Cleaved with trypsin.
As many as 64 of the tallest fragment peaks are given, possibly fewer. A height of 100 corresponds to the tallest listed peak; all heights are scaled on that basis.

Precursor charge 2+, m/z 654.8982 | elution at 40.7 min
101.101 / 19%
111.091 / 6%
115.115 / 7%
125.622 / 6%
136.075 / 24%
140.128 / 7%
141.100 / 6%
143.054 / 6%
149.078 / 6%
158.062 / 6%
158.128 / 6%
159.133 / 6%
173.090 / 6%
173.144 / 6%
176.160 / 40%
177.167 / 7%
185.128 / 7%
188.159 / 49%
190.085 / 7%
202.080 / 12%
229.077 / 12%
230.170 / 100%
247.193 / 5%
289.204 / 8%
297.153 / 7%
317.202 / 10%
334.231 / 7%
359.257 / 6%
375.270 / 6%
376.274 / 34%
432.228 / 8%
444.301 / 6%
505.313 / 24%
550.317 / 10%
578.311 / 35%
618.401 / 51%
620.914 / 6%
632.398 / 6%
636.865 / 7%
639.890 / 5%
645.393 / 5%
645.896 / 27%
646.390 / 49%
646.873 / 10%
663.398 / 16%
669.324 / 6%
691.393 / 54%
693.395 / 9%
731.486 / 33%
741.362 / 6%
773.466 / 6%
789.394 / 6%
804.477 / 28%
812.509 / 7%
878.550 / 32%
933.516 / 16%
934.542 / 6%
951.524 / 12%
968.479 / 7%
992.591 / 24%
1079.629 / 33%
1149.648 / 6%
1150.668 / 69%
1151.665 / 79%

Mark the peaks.
376.27 → y1 +K(tmt)
505.31 → y2 +E
618.40 → y3 +L
731.49 → y4 +L
878.55 → y5 +F
992.59 → y6 +N
317.20 → b1 +(tmt)-S
578.31 → b3 +NF
691.39 → b4 +L
804.48 → b5 +L
933.52 → b6 +E
289.20 → a1
550.32 → a3
663.40 → a4
645.90 → precursor-18(2+)
230.17 → intact tag

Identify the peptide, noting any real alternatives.
  (tmt)-SNFLLEK(tmt) - confident

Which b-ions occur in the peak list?
b1, b3, b4, b5 and b6.

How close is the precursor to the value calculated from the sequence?
Since the calculated m/z is 654.9000, the error works out to -2.8 ppm.